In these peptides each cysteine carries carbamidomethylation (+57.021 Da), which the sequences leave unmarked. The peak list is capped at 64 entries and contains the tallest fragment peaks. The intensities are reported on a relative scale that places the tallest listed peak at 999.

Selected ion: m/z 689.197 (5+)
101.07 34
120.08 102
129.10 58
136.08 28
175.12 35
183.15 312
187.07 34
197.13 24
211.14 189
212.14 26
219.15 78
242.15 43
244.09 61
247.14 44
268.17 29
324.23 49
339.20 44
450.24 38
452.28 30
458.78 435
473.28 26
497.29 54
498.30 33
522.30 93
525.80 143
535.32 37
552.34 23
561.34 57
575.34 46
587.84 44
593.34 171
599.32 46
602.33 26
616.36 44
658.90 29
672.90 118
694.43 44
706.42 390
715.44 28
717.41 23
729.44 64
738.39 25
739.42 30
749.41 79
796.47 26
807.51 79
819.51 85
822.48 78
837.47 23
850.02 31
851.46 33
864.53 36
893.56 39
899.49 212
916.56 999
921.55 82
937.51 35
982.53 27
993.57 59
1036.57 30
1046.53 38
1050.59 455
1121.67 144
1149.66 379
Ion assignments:
m/z 175.12: y1
m/z 473.28: y4
m/z 899.49: y8
m/z 1046.53: y9
m/z 749.41: y14^2
m/z 247.14: b2
m/z 982.53: y9-CH4SO
m/z 717.41: y14-CH4SO^2
m/z 219.15: a2
m/z 101.07: imm Q
m/z 120.08: imm F
Call: VFPPNLEKPTLAIIGLIQPLGAIM(+15.99)PISELQGR 0.60; or something unlisted 0.40
Precursor neutral mass: 3440.949 Da
Probably mixed in: IDLRPVLGEGVPILASFLR/3 at m/z 689.08, with b4 498.30, y4 522.30, y5 593.34, b6 694.43, y6 706.42, b7 807.51, y7 819.51, b8 864.53, y8 916.56, b9 993.57, b10 1050.59, b11 1149.66

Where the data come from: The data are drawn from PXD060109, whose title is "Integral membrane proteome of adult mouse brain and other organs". Sample organism: Mus musculus. Digestion was done with trypsin.